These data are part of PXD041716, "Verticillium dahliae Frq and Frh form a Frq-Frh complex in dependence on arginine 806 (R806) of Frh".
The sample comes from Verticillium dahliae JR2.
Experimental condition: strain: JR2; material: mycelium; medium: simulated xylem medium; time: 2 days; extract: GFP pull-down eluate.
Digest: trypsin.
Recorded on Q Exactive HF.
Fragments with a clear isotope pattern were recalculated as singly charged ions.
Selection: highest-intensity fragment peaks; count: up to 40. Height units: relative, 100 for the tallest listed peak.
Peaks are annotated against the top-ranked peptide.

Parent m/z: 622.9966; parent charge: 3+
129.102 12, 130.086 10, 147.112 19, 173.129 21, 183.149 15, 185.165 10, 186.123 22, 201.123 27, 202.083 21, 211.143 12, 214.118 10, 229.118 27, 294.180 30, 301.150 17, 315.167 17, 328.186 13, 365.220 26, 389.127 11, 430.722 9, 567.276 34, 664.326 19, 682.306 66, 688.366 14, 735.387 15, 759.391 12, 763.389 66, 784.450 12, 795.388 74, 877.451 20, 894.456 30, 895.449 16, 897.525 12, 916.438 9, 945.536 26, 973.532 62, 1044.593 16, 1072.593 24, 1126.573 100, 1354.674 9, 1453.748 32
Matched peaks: y1 +K at 147.112, y2 +F at 294.180, y3 +A at 365.220, y5 +SD at 567.276, y6 +D at 682.306, y7 +I at 795.388, y8 +V at 894.456, y12 at 1354.674, y13 +V at 1453.748, y16^2 +SNV at 877.451, b2 +IS at 201.123, b3 +N at 315.167, b6 +VVE[Cation:Na] at 664.326, b7 +V at 763.389, b9 +PL at 973.532, b10 +V at 1072.593, y1-H2O at 129.102, y1-NH3 at 130.086, a2 at 173.129, a9 at 945.536, PL-CO internal at 183.149, NV-CO internal at 186.123, SN internal at 202.083, PL internal at 211.143, NV internal at 214.118, ID internal at 229.118, SNV internal at 301.150, VID internal at 328.186, DSDA internal at 389.127
Rank 1: ISNVVEVPLVIDSDAFK with a sodium ion in place of a proton (+21.982 Da); the site is not settled, 0.90
Observed mass: 1865.968 Da